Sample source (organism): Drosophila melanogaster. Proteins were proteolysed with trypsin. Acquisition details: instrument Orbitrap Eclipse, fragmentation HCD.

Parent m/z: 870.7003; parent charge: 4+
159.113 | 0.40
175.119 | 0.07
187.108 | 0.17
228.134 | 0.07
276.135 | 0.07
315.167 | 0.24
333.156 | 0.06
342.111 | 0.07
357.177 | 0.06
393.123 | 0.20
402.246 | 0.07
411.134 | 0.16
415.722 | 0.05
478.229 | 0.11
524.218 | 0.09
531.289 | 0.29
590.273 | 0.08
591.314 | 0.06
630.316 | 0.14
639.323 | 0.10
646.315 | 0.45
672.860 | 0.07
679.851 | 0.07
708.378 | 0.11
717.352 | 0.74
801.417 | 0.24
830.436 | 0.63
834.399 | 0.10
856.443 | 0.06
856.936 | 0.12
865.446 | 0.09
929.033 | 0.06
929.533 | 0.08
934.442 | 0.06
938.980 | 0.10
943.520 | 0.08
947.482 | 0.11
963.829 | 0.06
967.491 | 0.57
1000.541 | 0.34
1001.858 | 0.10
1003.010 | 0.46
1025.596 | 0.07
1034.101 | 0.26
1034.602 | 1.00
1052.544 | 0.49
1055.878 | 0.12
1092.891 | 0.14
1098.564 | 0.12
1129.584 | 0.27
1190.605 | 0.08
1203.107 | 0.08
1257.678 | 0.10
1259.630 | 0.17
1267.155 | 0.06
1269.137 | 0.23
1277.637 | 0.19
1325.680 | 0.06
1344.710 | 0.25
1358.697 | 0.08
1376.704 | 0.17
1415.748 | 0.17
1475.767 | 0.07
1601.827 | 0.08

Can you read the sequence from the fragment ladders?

The 4+ precursor at m/z 870.7003 corresponds to a neutral mass of 3478.772 Da.

The y ladder begins at 19.018 (water plus a proton) and is read from the C-terminus:
y1 175.119: +156.101 = R
y3 402.246: +227.127 = a gap (could be A + R, or L/I + N, or Q + V, in either order)
y4 531.289: +129.043 = E
y5 646.315: +115.026 = D
y6 717.352: +71.037 = A
y7 830.436: +113.084 = L/I
y8 943.520: +113.084 = L/I
y9 1000.541: +57.021 = G
y10 1129.584: +129.043 = E
y11 1257.678: +128.094 = K
y12 1344.710: +87.032 = S
y13 1415.748: +71.038 = A
y14 1601.827: +186.079 = W
From the last y ion to the intact peptide (MH+): 1877.95 = an unassigned stretch

The b ladder begins at 1.007 (a proton) and is read from the N-terminus:
b2 187.108: +186.101 = a gap (could be S + V, in either order)
b3 315.167: +128.059 = Q
b4 478.229: +163.062 = Y
b5 591.314: +113.085 = L/I
b7 834.399: +243.085 = a gap (could be D + Q, or E + N, or G + W, in either order)
b8 947.482: +113.083 = L/I
b10 1190.605: +243.123 = a gap (could be D + K, or R + S, in either order)
b11 1277.637: +87.032 = S
b12 1376.704: +99.067 = V
b13 1475.767: +99.063 = V

Across the two ladders, b 1475.767 to the complement of y 1601.827: 403.19 = an unassigned stretch

From these steps alone: <gap 186.101>QYL<gap 243.085>L<gap 243.123>SVV<gap 403.19>WASKEGLLADE<gap 227.127>R. L stands for leucine or isoleucine, which have the same mass.

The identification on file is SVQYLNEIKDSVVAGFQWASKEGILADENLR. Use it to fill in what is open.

- SV: calculated 186.100, observed 186.101
- NE: calculated 243.086, observed 243.085
- KD: calculated 243.122, observed 243.123
- AGFQ: calculated 403.186, observed 403.19
- NL: calculated 227.127, observed 227.127
Calculated mass 3478.773 Da; observed 3478.772 Da.

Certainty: confident
Labelled peaks:
a2: 159.113
y1: 175.119
b2: 187.108
internal VQ: 228.134
internal FQ: 276.135
b3: 315.167
internal GFQ: 333.156
internal LNE: 357.177
y3: 402.246
y7^2: 415.722
b4: 478.229
y4: 531.289
b5: 591.314
b11-H2O^2: 630.316
b11^2: 639.323
y5: 646.315
y12^2: 672.860
b12-H2O^2: 679.851
y13^2: 708.378
y6: 717.352
y14^2: 801.417
y7: 830.436
b7: 834.399
y15-H2O^2: 856.443
y15-NH3^2: 856.936
y15^2: 865.446
y16^2: 938.980
y8: 943.520
b8: 947.482
y26^3: 963.829
y17^2: 967.491
y9: 1000.541
y18^2: 1003.010
y19^2: 1052.544
y28^3: 1055.878
y29^3: 1098.564
y10: 1129.584
b10: 1190.605
y22^2: 1203.107
y11: 1257.678
b11-H2O: 1259.630
y23^2: 1267.155
b23^2: 1269.137
b11: 1277.637
b24^2: 1325.680
y12: 1344.710
b12-H2O: 1358.697
b12: 1376.704
y13: 1415.748
b13: 1475.767
y14: 1601.827